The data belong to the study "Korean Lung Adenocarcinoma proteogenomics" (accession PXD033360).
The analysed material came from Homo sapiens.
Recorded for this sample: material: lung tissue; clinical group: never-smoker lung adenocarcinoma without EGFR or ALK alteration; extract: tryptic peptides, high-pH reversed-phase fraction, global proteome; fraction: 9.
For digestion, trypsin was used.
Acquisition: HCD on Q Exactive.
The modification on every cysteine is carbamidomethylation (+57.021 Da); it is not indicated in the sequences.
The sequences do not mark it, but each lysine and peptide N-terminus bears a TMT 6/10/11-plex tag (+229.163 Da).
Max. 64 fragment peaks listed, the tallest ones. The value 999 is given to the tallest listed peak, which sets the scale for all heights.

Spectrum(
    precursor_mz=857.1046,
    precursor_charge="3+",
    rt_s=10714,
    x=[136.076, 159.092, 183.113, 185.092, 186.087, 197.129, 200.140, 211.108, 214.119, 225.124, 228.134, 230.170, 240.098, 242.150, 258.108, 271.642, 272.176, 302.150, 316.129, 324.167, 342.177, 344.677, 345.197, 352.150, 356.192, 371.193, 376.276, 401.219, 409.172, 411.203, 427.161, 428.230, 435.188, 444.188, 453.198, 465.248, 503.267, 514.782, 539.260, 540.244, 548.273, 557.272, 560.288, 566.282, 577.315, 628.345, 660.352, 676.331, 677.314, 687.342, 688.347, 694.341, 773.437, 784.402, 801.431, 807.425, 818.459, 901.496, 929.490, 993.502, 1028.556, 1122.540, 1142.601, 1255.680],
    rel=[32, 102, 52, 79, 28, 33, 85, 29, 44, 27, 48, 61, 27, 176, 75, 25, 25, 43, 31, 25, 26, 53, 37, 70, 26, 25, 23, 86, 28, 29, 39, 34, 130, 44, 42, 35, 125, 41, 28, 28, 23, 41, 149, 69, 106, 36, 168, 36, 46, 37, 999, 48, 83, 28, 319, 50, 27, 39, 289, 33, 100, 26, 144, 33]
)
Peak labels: 345.20: b1, 503.27: b3, 560.29: b4, 688.35: b5, 801.43: b6, 929.49: b7, 1028.56: b8, 1142.60: b9, 1255.68: b10, 352.15: y3-CH4SO, 453.20: y4-CH4SO, 566.28: y5-CH4SO, 694.34: y6-CH4SO, 807.43: y7-CH4SO, 993.50: y8-CH4SO, 1122.54: y9-CH4SO, 784.40: b6-NH3, 660.35: a5, 773.44: a6, 901.50: a7, 186.09: int GQ, 200.14: int QV-CO, 214.12: int VN, 228.13: int QV, 240.10: int QE-H2O, 242.15: int QI, 258.11: int QE, 316.13: int EW, 342.18: int QVN, 356.19: int NIQ, 371.19: int IQE, 428.23: int WLQ, 444.19: int QEW, 557.27: int IQEW, 136.08: imm. Y, 159.09: imm. W, 230.17: tag ion
Candidates, best first:
1) DGTGQIQVNIQEWLQLTM[Oxidation]YS - fairly confident, 90%
Formula: C110[13C]4H178N27[15N]O37S
Precursor mass error: +7.3 ppm
Bond coverage: 9 of 19
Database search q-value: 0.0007
Protein's organism: Homo sapiens
Residues the ladder does not order: G2-T3, Q11-S20